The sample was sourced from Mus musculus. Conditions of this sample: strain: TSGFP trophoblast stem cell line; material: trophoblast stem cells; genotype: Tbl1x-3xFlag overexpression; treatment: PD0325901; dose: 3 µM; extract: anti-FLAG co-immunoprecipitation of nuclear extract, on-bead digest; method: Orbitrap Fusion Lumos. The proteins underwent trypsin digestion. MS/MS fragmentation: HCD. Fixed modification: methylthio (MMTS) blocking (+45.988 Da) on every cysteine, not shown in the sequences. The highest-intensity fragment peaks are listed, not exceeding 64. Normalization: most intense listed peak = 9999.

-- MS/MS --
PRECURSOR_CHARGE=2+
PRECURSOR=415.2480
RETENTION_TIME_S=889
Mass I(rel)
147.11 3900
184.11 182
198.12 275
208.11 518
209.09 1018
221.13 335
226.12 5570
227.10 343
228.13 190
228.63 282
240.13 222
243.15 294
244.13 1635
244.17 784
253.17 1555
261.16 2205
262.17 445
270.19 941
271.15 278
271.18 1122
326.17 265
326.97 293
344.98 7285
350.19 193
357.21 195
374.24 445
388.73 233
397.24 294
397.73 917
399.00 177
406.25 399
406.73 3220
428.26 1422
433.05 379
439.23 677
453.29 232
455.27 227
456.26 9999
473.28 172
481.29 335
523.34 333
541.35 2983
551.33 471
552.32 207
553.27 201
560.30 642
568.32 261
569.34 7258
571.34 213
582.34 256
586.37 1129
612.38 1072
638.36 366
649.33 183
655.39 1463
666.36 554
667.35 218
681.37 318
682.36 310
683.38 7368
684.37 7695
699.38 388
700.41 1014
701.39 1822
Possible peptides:
  LRGEINK [0.98]
Theoretical neutral mass: 828.4818 Da
Precursor error: -0.4 ppm
Cleavages seen: 4 of 6
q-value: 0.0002
Interpreted peaks: 147.11 = y1, 228.13 = internal IN, 228.63 = b4²⁺, 243.15 = y2-H2O, 244.13 = y2-NH3, 253.17 = b2-NH3, 261.16 = y2, 270.19 = b2, 350.19 = y6-NH3²⁺, 357.21 = y3-NH3, 374.24 = y3, 406.25 = precursor-H2O²⁺, 406.73 = precursor-NH3²⁺, 428.26 = a4, 439.23 = b4-NH3, 456.26 = b4, 541.35 = a5, 551.33 = b5-H2O, 552.32 = b5-NH3, 560.30 = y5, 569.34 = b5, 655.39 = a6, 666.36 = b6-NH3, 683.38 = b6, 699.38 = y6-NH3